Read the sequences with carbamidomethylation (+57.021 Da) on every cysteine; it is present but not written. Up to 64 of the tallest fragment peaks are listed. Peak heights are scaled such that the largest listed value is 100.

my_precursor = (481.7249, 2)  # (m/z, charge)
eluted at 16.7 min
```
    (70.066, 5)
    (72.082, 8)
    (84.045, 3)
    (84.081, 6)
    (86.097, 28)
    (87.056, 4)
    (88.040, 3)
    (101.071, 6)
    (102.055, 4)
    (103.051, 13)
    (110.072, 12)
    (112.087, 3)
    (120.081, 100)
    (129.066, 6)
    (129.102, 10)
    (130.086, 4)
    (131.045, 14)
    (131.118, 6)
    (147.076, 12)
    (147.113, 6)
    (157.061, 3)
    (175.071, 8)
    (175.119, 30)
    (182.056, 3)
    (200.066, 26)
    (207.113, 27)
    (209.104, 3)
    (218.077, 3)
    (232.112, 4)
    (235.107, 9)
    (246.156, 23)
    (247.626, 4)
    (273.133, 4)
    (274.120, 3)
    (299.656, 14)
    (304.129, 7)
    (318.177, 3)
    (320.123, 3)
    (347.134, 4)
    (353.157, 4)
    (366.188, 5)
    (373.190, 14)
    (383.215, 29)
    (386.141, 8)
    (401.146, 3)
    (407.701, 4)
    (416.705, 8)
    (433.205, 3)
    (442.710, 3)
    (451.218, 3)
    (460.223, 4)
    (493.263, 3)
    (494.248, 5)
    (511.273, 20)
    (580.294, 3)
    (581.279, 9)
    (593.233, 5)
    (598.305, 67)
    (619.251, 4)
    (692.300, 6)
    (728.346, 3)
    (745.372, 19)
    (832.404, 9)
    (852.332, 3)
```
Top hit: [+43.0058]-SSFSQHAR
Confidence: very high
Modified residues: carbamylation on the N-terminus
Theoretical neutral mass: 961.4366 Da
Mass error: -1.4 ppm
Intensity explained: 73%
Source protein: Prelamin-A/C (LMNA, P02545)
Residues: 428-435
Taxon: Homo sapiens
Peak assignments:
```
    (70.066, 5) (unassigned)
    (72.082, 8) (unassigned)
    (84.045, 3) (imm. Q-17)
    (84.081, 6) (unassigned)
    (86.097, 28) (unassigned)
    (87.056, 4) (unassigned)
    (88.040, 3) (unassigned)
    (101.071, 6) (imm. Q)
    (102.055, 4) (unassigned)
    (103.051, 13) (a1)
    (110.072, 12) (imm. H)
    (112.087, 3) (imm. R-17)
    (120.081, 100) (imm. F)
    (129.066, 6) (unassigned)
    (129.102, 10) (unassigned)
    (130.086, 4) (unassigned)
    (131.045, 14) (b1)
    (131.118, 6) (unassigned)
    (147.076, 12) (unassigned)
    (147.113, 6) (unassigned)
    (157.061, 3) (unassigned)
    (175.071, 8) (unassigned)
    (175.119, 30) (y1)
    (182.056, 3) (unassigned)
    (200.066, 26) (b2-18)
    (207.113, 27) (internal SF-28)
    (209.104, 3) (internal HA)
    (218.077, 3) (b2)
    (232.112, 4) (unassigned)
    (235.107, 9) (internal SF)
    (246.156, 23) (y2)
    (247.626, 4) (y4-17(2+))
    (273.133, 4) (unassigned)
    (274.120, 3) (unassigned)
    (299.656, 14) (y5(2+))
    (304.129, 7) (unassigned)
    (318.177, 3) (unassigned)
    (320.123, 3) (unassigned)
    (347.134, 4) (b3-18)
    (353.157, 4) (internal SQH)
    (366.188, 5) (y3-17)
    (373.190, 14) (y6(2+))
    (383.215, 29) (y3)
    (386.141, 8) (unassigned)
    (401.146, 3) (unassigned)
    (407.701, 4) (y7-18(2+))
    (416.705, 8) (y7(2+))
    (433.205, 3) (unassigned)
    (442.710, 3) (unassigned)
    (451.218, 3) (unassigned)
    (460.223, 4) (unassigned)
    (493.263, 3) (y4-18)
    (494.248, 5) (y4-17)
    (511.273, 20) (y4)
    (580.294, 3) (y5-18)
    (581.279, 9) (y5-17)
    (593.233, 5) (unassigned)
    (598.305, 67) (y5)
    (619.251, 4) (unassigned)
    (692.300, 6) (unassigned)
    (728.346, 3) (y6-17)
    (745.372, 19) (y6)
    (832.404, 9) (y7)
    (852.332, 3) (unassigned)
```

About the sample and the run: Sample from Homo sapiens. Conditions of this sample: material: lung tissue; clinical group: lung squamous cell carcinoma tumor; method: label-free LC-MS/MS, Q Exactive, basic reversed-phase fractionation; fraction: bRPLC fraction 11. The protease used was trypsin. The fragments were produced by HCD.